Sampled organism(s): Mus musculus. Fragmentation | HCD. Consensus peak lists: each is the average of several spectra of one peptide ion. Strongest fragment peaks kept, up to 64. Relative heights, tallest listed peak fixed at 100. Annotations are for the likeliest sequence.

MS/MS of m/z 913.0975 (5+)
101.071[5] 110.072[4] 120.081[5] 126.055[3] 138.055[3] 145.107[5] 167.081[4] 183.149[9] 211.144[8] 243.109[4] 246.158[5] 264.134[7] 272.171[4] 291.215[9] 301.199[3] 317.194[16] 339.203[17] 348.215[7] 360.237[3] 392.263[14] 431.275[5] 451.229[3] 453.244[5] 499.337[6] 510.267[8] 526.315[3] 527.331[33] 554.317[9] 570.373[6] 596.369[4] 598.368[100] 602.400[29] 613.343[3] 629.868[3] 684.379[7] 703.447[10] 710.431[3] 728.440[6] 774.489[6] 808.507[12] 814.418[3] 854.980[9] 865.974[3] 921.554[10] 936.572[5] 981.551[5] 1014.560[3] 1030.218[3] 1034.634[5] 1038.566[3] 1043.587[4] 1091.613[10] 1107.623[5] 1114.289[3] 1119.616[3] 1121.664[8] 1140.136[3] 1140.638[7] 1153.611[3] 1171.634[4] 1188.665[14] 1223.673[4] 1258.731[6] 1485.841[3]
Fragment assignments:
291.215 → y1 +K[+144.1021]
392.263 → y2 +T
602.400 → y4 +PI
703.447 → y5 +T
774.489 → y6 +A
921.554 → y7 +F
1034.634 → y8 +L
1121.664 → y9 +S
1258.731 → y10 +H
629.868 → y10 2+
1485.841 → y12 +VQ
1091.613 → y18 2+
1140.136 → y19 2+ +P
1188.665 → y20 2+ +P
246.158 → b1 +[+144.1021]-T
317.194 → b2 +A
527.331 → b4 +PL
598.368 → b5 +A
808.507 → b7 +PL
936.572 → b8 +Q
1107.623 → b10 +NG
499.337 → a4
570.373 → a5
183.149 → internal PL-CO
211.144 → internal PL
243.109 → internal QN
339.203 → internal PLQ
360.237 → internal SK[+144.1021]
431.275 → internal ASK[+144.1021]
451.229 → internal PPQQ
453.244 → internal PLQN
510.267 → internal PLQNG
728.440 → internal PSLASK[+144.1021]
101.071 → immonium Q
110.072 → immonium H
120.081 → immonium F
145.107 → tag ion
1140.638 → y19 2+ M+1
Top candidate: [+144.1021]-TAPLAPLQNGPSLASK[+144.1021]PSS[+79.9663]PPPPQQFVVQHSLFATPITK[+144.1021]
ID confidence: 65%
Not ruled out: [+144.1021]-TAPLAPLQNGPS[+79.9663]LASK[+144.1021]PSSPPPPQQFVVQHSLFATPITK[+144.1021] (10%); [+144.1021]-TAPLAPLQNGPSLAS[+79.9663]K[+144.1021]PSSPPPPQQFVVQHSLFATPITK[+144.1021] (10%); [+144.1021]-TAPLAPLQNGPSLASK[+144.1021]PS[+79.9663]SPPPPQQFVVQHSLFATPITK[+144.1021] (10%)
Same sequence; the site is what is uncertain.